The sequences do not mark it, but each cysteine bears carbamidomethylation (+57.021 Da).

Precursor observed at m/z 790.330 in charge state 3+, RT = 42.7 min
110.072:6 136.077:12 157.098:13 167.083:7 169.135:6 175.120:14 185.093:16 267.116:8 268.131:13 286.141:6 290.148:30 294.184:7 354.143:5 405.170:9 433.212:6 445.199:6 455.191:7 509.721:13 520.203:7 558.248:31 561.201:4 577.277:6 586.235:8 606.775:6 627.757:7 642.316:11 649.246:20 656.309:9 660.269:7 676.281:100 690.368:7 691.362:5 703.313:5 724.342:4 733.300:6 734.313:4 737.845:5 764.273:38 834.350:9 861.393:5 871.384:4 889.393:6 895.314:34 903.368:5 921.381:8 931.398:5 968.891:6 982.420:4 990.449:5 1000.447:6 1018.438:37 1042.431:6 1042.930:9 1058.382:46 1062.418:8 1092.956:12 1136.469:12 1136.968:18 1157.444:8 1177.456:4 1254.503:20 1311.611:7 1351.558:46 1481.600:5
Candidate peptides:
1. PSTFMTSHEPPVYMDEDDDR (secure, 99%)
PTMs: none
Chemical formula: C100H145N25O38S2
Calculated monoisotopic mass: 2367.9624 Da
Matched intensity: 84%
Bonds covered: 17 of 19
Precursor neutral mass: 2367.968 Da
Fragment matches: imm. H = 110.072 | imm. Y = 136.077 | a2 = 157.098 | b2-18 = 167.083 | y1 = 175.120 | b2 = 185.093 | b3-18 = 268.131 | b3 = 286.141 | y2 = 290.148 | PPV internal = 294.184 | SHE internal = 354.143 | y3 = 405.170 | b4 = 433.212 | b8^2 = 445.199 | TSHE internal = 455.191 | b9^2 = 509.721 | y4 = 520.203 | b10^2 = 558.248 | b11^2 = 606.775 | y10^2 = 627.757 | y5 = 649.246 | b12^2 = 656.309 | y11^2 = 676.281 | PPVYMD internal = 703.313 | b13^2 = 737.845 | y6 = 764.273 | a8 = 861.393 | b8-18 = 871.384 | b8 = 889.393 | y7 = 895.314 | y15^2 = 903.368 | y16^2 = 968.891 | b9 = 1018.438 | y17^2 = 1042.431 | y17^2 iso1 = 1042.930 | y8 = 1058.382 | y18^2 = 1092.956 | y19^2 = 1136.469 | y19^2 iso1 = 1136.968 | y9 = 1157.444 | y10 = 1254.503 | b12 = 1311.611 | y11 = 1351.558

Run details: The sample was obtained from Homo sapiens. Proteolysis was carried out with trypsin. Note that fragmentation was by HCD.